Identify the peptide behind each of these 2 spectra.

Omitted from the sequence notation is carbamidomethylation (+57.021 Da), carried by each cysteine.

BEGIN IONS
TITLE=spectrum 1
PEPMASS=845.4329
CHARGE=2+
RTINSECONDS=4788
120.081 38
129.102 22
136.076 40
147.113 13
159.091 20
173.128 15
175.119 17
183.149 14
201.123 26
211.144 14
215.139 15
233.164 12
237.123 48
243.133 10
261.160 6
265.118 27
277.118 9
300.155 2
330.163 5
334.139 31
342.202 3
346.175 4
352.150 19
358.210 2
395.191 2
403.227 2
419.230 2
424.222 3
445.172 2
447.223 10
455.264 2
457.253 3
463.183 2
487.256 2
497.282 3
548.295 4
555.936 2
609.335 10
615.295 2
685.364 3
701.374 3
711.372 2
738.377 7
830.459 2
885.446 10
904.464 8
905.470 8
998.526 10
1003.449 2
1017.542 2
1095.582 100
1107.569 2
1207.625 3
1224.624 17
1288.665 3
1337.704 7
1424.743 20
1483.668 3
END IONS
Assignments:
| m/z | ion |
|---|---|
| 1095.582 | y(9)+ |
| 237.123 | a(2)+ |
| 136.076 | Imm-Y |
| 120.081 | Imm-F |
| 334.139 | b(3)-H2O+ |
| 265.118 | b(2)+ |
| 201.123 | int(SL) |
| 1424.743 | y(12)+ |
| 352.150 | b(3)+ |
| 175.119 | y(1)+ |
| 1224.624 | y(10)+ |
| 173.128 | int(SL-CO) |
| 215.139 | int(LE-CO) |
| 183.149 | int(PL-CO) |
| 211.144 | int(PL) |
| 233.164 | int(LF-CO) |
| 609.335 | y(5)+ |
| 447.223 | b(4)-H2O+ |
| 998.526 | y(8)+ |
| 243.133 | int(LE) |
| 885.446 | y(7)+ |
| 277.118 | int(FE) |
| 1337.704 | y(11)+ |
| 738.377 | y(6)+ |
| 261.160 | int(LF) |
| 330.163 | int(SLE) |
| 548.295 | y(9)++ |
| 358.210 | y(3)-NH3+ |
| 487.256 | int(EPLF) |
Plausible peptides:
* TYSLEPLFEAYISR as its M+1 isotope (99%)

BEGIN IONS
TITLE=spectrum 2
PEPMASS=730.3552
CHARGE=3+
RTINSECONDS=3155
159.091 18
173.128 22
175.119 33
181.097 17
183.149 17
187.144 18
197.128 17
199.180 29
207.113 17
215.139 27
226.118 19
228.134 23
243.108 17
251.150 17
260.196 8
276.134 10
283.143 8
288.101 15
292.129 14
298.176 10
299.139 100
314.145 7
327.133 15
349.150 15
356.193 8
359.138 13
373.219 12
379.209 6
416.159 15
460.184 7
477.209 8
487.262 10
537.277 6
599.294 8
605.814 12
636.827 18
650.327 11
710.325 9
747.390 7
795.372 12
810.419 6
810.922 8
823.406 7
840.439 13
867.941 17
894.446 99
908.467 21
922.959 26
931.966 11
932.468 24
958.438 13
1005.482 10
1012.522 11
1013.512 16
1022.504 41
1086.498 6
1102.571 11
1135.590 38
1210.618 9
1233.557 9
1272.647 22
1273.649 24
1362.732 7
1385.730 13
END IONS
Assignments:
| m/z | ion |
|---|---|
| 299.139 | a(2)+ |
| 894.446 | y(7)+ |
| 1022.504 | y(8)+ |
| 1135.590 | y(9)+ |
| 175.119 | y(1)+ |
| 922.959 | y(15)-H2O++ |
| 1273.649 | y(10)+ isotope |
| 932.468 | y(15)++ isotope |
| 1272.647 | y(10)+ |
| 226.118 | int(QP) |
| 636.827 | y(10)++ |
| 867.941 | y(14)++ |
| 251.150 | int(LH) |
| 327.133 | b(2)+ |
| 292.129 | int(YQ) |
| 1385.730 | y(11)+ |
| 373.219 | y(3)+ |
| 650.327 | y(5)+ |
| 931.966 | y(15)++ |
| 487.262 | y(4)+ |
| 1005.482 | y(8)-NH3+ |
| 356.193 | y(3)-NH3+ |
| 810.922 | y(13)++ isotope |
| 379.209 | int(HLQ) |
| 810.419 | y(13)++ |
Plausible peptides:
* YYQN[Deamidated]AYLHLQPFYNPTR (90%)
* YYQ[Deamidated]NAYLHLQPFYNPTR (5%)
These differ only in where the modification sits.

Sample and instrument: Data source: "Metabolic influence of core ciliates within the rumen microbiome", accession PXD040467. The sample analysed here came from Bos taurus. Recorded for this sample: material: rumen fluid; extract: SDS lysate, in-gel tryptic digest. Peptides were generated by digestion with trypsin. Measured on Q Exactive HF.